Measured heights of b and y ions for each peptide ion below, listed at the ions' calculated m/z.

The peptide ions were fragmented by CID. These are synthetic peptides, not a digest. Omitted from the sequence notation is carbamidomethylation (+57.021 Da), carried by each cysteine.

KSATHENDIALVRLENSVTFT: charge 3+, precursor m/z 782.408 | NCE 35
267.1339 (4) y2;
368.1816 (3) y3;
498.7409 (1) b9++;
534.2595 (2) b10++;
554.2820 (2) y5;
590.8015 (1) b11++;
640.3357 (3) b12++;
654.3206 (7) b6;
668.3250 (3) y6;
718.3862 (7) b13++;
731.9169 (1) y13++;
774.9283 (1) b14++;
839.4496 (19) b15++;
883.3904 (2) b8;
896.4710 (14) b16++;
910.4517 (2) y8;
939.9871 (9) b17++;
989.5212 (100) b18++;
1040.0450 (82) b19++;
1066.5527 (1) y9;
1113.5793 (7) b20++

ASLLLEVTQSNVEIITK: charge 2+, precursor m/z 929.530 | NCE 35
361.2445 (37) y3;
385.2445 (5) b4;
474.3286 (23) y4;
498.3286 (9) b5;
603.3712 (33) y5;
627.3712 (17) b6;
680.8696 (1) y12++;
702.4396 (8) y6;
726.4396 (40) b7;
737.4116 (4) y13++;
793.9536 (7) y14++;
816.4825 (42) y7;
827.4873 (25) b8;
850.4957 (3) y15++;
894.0117 (3) y16++;
903.5146 (100) y8;
955.5459 (25) b9;
1031.5731 (47) y9;
1042.5779 (22) b10;
1132.6208 (91) y10;
1156.6208 (3) b11;
1231.6892 (36) y11;
1255.6892 (29) b12;
1360.7318 (29) y12;
1384.7318 (20) b13;
1473.8159 (8) y13;
1497.8159 (45) b14;
1610.9000 (32) b15;
1711.9476 (6) b16

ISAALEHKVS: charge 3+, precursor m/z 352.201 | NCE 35
201.1234 (8) b2;
333.2133 (3) y3;
343.1976 (5) b4;
392.2216 (3) y7++;
425.7427 (2) b8++;
427.7402 (45) y8++;
470.2722 (10) y4;
471.2562 (100) y9++;
475.2769 (5) b9++;
599.3148 (2) y5